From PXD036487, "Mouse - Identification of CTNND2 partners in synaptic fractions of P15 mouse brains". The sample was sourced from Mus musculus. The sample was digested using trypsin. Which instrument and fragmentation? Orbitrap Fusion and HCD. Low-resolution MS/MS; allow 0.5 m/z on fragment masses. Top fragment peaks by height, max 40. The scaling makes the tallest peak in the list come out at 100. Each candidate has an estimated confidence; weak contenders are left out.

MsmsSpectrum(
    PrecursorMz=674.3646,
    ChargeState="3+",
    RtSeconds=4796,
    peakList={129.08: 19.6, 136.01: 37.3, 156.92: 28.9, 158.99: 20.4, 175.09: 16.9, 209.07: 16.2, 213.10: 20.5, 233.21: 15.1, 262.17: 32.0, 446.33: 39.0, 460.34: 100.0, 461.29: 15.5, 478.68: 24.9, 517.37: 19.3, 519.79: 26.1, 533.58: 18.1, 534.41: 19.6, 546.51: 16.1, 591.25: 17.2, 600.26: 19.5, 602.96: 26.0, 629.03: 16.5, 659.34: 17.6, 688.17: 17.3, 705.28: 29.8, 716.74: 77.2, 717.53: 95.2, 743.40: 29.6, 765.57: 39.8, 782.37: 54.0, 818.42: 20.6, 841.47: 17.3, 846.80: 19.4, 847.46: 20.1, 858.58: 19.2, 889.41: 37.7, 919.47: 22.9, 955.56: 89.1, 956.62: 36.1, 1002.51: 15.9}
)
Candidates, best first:
- RVLFYCHFPDLLLTQR, 0.99
Mods: none
Calculated mass: 2020.0717 Da
Error: +0.1 ppm
Matched intensity: 41%
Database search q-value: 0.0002
Protein: Alpha-1,3/1,6-mannosyltransferase ALG2 (Alg2, Q9DBE8)
Organism: Mus musculus
Precursor neutral mass: 2020.072 Da
Ions assigned: {"175.09": "y1", "517.37": "y4", "743.40": "y6", "858.58": "y7", "955.56": "y8", "478.68": "y8++", "782.37": "b6", "919.47": "b7", "460.34": "b7++", "533.58": "b8++", "841.47": "y7-NH3", "129.08": "a1 or b2++", "136.01": "imm. Y", "956.62": "y8 iso1"}